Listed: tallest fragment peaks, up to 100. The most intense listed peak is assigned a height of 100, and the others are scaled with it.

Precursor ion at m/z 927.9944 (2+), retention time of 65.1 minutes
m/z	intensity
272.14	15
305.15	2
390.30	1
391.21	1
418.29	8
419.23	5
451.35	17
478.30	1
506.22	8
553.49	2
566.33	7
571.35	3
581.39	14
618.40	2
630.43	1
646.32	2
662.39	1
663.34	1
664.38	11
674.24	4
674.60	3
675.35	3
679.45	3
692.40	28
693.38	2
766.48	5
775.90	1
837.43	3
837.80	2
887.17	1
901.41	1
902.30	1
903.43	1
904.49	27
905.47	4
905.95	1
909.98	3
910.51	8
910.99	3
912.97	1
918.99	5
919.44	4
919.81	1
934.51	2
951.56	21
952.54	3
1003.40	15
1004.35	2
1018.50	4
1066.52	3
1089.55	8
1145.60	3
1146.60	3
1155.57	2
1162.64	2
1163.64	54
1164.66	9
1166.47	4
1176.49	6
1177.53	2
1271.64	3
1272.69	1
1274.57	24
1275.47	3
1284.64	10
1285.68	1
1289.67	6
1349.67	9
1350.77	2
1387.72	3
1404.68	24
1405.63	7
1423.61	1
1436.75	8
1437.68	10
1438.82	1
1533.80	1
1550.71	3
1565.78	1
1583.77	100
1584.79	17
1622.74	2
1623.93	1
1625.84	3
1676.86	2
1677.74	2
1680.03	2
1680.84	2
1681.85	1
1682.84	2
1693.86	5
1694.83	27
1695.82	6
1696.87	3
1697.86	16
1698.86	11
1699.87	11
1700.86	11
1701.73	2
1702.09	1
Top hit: [+304.2071]-NSWPDNASLDK[+304.2071] (prob. 99%)
Modifications: a TMTpro tag on the N-terminus and a TMTpro tag on K11; Monoisotopic mass: 1853.9769 Da; Precursor error: -1.4 ppm; Bond coverage: 10 of 10; Taxon: Streptomyces formicae; Observed mass: 1853.974 Da; Order not fixed by the main ion series: none
Annotated peaks:
m/z 451.35: y1
m/z 566.33: y2
m/z 679.45: y3
m/z 766.48: y4
m/z 837.43: y5
m/z 951.56: y6
m/z 1066.52: y7
m/z 1163.64: y8
m/z 1349.67: y9
m/z 1436.75: y10
m/z 506.22: b2
m/z 692.40: b3
m/z 904.49: b5
m/z 1018.50: b6
m/z 1089.55: b7
m/z 1176.49: b8
m/z 1289.67: b9
m/z 1404.68: b10
m/z 1145.60: y8-H2O
m/z 674.24: b3-H2O
m/z 1271.64: b9-H2O
m/z 1387.72: b10-NH3
m/z 664.38: a3
m/z 918.99: parent-H2O 2+
m/z 693.38: b3 isotope
m/z 905.47: b5 isotope
m/z 952.54: y6 isotope
m/z 1164.66: y8 isotope
m/z 1177.53: b8 isotope
m/z 1350.77: y9 isotope
m/z 1405.63: b10 isotope

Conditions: This sample is of Streptomyces formicae origin. Conditions of this sample: material: whole-cell biomass; medium: SFM agar; time: 5 days growth. Protease for the digest: trypsin. MS2 spectra: CID, acquired on Orbitrap Eclipse. Fragments were measured at unit resolution, so match them within 0.5 m/z.